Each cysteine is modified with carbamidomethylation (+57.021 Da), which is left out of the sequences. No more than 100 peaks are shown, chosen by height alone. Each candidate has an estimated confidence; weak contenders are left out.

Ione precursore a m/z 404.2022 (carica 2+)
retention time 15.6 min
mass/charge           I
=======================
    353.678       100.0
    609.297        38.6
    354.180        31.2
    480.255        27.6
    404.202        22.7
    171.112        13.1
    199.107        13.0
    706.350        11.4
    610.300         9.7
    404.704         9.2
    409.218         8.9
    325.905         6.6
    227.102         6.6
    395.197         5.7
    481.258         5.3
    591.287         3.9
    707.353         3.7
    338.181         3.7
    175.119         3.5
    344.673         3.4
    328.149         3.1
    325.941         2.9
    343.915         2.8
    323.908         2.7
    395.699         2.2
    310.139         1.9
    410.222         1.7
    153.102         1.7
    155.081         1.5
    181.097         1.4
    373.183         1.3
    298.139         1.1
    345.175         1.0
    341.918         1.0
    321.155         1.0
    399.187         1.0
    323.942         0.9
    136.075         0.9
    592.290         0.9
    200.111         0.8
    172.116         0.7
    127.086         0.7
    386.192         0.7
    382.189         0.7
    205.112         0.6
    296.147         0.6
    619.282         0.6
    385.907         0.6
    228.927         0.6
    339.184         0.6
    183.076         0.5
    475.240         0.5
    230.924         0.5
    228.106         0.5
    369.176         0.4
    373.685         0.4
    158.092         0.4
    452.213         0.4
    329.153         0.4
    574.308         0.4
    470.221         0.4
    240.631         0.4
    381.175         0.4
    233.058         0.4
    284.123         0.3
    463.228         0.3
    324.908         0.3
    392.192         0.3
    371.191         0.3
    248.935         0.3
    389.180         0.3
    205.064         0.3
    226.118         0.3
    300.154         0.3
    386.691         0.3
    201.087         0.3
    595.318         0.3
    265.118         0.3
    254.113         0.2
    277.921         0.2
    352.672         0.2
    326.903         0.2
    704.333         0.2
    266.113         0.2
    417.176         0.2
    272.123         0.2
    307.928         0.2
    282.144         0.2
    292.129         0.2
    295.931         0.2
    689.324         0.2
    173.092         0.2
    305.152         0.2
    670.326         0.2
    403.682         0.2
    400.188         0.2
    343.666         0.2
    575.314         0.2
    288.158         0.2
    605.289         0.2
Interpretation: TPEAAYR
Match confidence: very high
Mods: none | Chemical formula: C35H54N10O12 | Theoretical neutral mass: 806.3923 Da | Mass error: -3.0 ppm | Intensity explained: 91% | Backbone bonds with an ion: 6 of 6 | Stretches of unproven order: none
Identified fragments:
mz,ion
175.119,y1
338.181,y2
409.218,y3
480.255,y4
240.631,y4++
609.297,y5
305.152,y5++
706.350,y6
353.678,y6++
199.107,b2
328.149,b3
399.187,b4
470.221,b5
158.092,y1-NH3
321.155,y2-NH3
392.192,y3-NH3
463.228,y4-NH3
591.287,y5-H2O
296.147,y5-H2O++
689.324,y6-NH3
344.673,y6-H2O++
181.097,b2-H2O
310.139,b3-H2O
381.175,b4-H2O
452.213,b5-H2O
171.112,a2
300.154,a3
371.191,a4
395.197,prec-H2O++
404.202,prec++
173.092,internal-EA-CO
183.076,internal-EA-H2O
201.087,internal-EA
227.102,internal-PE
254.113,internal-EAA-H2O
272.123,internal-EAA
298.139,internal-PEA
369.176,internal-PEAA
136.075,imm Y
172.116,a2 13C
200.111,b2 13C
228.106,internal-PE 13C
329.153,b3 13C
339.184,y2 13C
345.175,y6-H2O++ 13C
354.180,y6++ 13C
395.699,prec-H2O++ 13C
400.188,b4 13C
404.704,prec++ 13C
410.222,y3 13C
481.258,y4 13C
592.290,y5-H2O 13C
610.300,y5 13C
707.353,y6 13C

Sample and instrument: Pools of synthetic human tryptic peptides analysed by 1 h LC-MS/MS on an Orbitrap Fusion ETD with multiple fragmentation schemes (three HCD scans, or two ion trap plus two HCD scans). Sample details: run type: standard. MS2 fragmentation method: HCD. The sample consists of synthetic peptides.